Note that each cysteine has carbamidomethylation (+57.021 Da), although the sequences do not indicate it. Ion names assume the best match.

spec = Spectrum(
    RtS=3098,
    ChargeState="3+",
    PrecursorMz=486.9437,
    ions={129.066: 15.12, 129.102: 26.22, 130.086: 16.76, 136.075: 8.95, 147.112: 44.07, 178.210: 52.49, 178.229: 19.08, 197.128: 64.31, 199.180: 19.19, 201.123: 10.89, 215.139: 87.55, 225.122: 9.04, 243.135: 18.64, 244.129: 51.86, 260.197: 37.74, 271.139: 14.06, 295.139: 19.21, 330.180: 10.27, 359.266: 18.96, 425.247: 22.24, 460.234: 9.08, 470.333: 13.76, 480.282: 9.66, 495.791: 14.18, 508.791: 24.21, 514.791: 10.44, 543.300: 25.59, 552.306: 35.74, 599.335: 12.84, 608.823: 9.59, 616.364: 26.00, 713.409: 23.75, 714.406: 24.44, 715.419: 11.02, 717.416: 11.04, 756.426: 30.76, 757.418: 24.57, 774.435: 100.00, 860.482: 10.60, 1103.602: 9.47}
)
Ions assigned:
y1: 147.112
y2: 260.197
y3: 359.266
y5: 616.364
y6: 717.416
y7: 774.435
y8 2+: 508.791
y9: 1103.602
y9 2+: 552.306
b2: 243.135
y1-H2O: 129.102
y1-NH3: 130.086
y5-NH3: 599.335
y7-H2O: 756.426
y7-NH3: 757.418
y9-H2O 2+: 543.300
b2-H2O: 225.122
a2: 215.139
internal IS: 201.123
Ranking:
#1 EIISK[GG]GTQEVLK, probability 99%
Monoisotopic mass: 1457.8090 Da
Precursor error: +0.2 ppm
Explained intensity: 57%
Cleavages seen: 9 of 11
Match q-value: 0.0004
Measured neutral mass: 1457.809 Da

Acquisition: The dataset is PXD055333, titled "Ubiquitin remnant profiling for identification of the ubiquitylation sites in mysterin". Taxon: Homo sapiens. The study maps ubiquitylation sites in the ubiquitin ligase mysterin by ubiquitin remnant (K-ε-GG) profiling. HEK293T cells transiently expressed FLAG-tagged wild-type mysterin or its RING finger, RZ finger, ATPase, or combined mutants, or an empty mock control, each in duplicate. Recorded for this sample: strain: HEK293T; material: cells; genotype: mysterin RING finger mutant (H4014N) overexpression; extract: K-ε-GG ubiquitin remnant peptide enrichment. Digestion enzyme: trypsin. Measured on Orbitrap Fusion Lumos (HCD).